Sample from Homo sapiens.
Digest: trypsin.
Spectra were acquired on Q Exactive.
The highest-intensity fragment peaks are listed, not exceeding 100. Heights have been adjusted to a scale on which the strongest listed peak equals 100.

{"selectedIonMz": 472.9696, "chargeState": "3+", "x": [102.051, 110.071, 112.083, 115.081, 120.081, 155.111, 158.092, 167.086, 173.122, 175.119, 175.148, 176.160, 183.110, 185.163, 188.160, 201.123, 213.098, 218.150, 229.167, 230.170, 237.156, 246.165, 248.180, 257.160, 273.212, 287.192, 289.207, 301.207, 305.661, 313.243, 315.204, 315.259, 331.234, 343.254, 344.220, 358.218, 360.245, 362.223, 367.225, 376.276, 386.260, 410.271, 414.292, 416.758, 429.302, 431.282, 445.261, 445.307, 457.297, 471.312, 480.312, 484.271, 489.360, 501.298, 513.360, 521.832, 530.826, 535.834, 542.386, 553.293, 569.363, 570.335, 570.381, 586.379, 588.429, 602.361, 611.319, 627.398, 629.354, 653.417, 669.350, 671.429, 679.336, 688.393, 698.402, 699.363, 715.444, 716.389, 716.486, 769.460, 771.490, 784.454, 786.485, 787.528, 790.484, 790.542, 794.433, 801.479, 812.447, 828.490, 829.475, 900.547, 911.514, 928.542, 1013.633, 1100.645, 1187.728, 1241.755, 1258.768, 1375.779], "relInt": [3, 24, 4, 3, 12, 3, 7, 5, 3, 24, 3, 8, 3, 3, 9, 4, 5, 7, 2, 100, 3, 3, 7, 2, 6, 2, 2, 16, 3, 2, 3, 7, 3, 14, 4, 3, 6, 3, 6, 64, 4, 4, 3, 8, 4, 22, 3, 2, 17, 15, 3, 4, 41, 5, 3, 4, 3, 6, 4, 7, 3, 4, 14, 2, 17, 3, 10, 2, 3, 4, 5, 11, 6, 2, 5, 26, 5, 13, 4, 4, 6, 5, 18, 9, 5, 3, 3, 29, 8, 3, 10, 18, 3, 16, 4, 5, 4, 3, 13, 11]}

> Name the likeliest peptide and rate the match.
(+229.16)-DRAGSIVLK(+229.16), 99%

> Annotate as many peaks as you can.
ion	m/z
whole tag	230.170
y1	376.276
y5-17(2+)	386.260
b2-17	484.271
y2	489.360
b2	501.298
y3	588.429
b4	629.354
a5	688.393
b5-17	699.363
b5	716.389
a6	801.479
b6-17	812.447
b6	829.475
a7	900.547
b7-17	911.514
b7	928.542

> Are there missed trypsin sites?
1 in total, after R2.